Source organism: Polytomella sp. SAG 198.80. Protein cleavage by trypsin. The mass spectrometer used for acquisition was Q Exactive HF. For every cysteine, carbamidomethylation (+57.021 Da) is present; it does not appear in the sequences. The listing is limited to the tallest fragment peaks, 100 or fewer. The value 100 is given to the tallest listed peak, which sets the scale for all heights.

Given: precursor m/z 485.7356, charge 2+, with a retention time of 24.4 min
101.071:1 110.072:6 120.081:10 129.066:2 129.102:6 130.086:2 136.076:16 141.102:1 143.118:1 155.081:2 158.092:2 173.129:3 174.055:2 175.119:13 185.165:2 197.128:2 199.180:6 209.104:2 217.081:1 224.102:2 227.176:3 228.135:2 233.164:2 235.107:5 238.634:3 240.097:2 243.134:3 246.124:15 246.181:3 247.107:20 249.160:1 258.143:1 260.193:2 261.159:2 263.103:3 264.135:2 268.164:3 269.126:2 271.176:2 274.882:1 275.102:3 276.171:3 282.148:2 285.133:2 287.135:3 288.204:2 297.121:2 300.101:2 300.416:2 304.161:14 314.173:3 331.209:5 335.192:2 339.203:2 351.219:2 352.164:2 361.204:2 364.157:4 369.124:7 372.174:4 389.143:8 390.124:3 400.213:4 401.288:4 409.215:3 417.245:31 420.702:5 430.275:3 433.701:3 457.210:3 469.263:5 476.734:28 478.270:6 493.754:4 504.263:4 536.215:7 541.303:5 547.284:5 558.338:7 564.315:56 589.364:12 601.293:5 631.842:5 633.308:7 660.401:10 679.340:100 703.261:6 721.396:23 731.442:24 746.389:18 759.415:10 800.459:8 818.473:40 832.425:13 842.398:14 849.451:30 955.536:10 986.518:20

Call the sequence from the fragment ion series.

With a charge of 2+, the precursor at m/z 485.7356 amounts to 969.457 Da as a neutral molecule.

Starting from water plus a proton (19.018), the y series reads from the C-terminus:
y1 175.119: +156.101 = R
y2 304.161: +129.042 = E
y3 417.245: +113.084 = L/I
y4 564.315: +147.070 = F
y5 679.340: +115.025 = D
y6 842.398: +163.058 = Y
The last y ion falls 128.07 short of MH+, which corresponds to Q

The matching peptide is QYDFLER; 969.456 Da is its calculated mass. The masses do not tell L from I, so that choice is not read from the ladders.

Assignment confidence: very high
Annotated peaks: 175.12: y1, 304.16: y2, 417.25: y3, 564.32: y4, 679.34: y5, 842.40: y6, 158.09: y1-NH3, 287.14: y2-NH3, 547.28: y4-NH3, 275.10: b2-NH3, 389.14: b3-H2O, 536.22: b4-H2O, 101.07: a1, 264.14: a2, 476.73: prec-H2O++, 233.16: internal FL-CO, 235.11: internal DF-CO, 243.13: internal LE, 261.16: internal FL, 263.10: internal DF, 120.08: imm. F, 136.08: imm. Y